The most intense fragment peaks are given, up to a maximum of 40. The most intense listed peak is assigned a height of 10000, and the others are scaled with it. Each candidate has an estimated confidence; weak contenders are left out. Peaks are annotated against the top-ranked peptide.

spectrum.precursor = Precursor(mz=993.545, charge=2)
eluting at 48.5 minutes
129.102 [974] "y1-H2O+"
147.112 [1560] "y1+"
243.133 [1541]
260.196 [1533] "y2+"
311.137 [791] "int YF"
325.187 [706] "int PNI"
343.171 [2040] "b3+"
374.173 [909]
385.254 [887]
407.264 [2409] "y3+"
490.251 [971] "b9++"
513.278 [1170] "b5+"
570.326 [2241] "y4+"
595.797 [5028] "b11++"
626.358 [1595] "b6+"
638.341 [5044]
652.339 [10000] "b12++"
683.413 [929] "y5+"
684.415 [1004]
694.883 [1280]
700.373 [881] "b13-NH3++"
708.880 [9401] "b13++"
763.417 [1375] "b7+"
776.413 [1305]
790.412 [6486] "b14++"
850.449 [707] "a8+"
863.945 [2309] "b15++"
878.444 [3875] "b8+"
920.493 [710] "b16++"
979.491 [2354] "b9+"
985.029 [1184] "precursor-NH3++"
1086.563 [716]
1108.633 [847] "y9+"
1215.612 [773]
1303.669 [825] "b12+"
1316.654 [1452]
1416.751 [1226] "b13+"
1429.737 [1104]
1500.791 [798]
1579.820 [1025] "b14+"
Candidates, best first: {"RADAVLHDTPNILYFIK": "99%"}
Mods: none; Monoisotopic mass: 1985.0734 Da; Bond coverage: 12 of 16; Neutral mass: 1985.075 Da
Probable second peptide in the scan: LEMLALTETWDNGKPIR, 2+, precursor 994.02. Ions: 243.133 b2+; 374.173 b3+; 385.254 y3+; 684.415 y6+; 1086.563 y9+; 1215.612 y10+; 1316.654 y11+; 1429.737 y12+

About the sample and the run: The protease used was trypsin. Instrument | Q Exactive HF.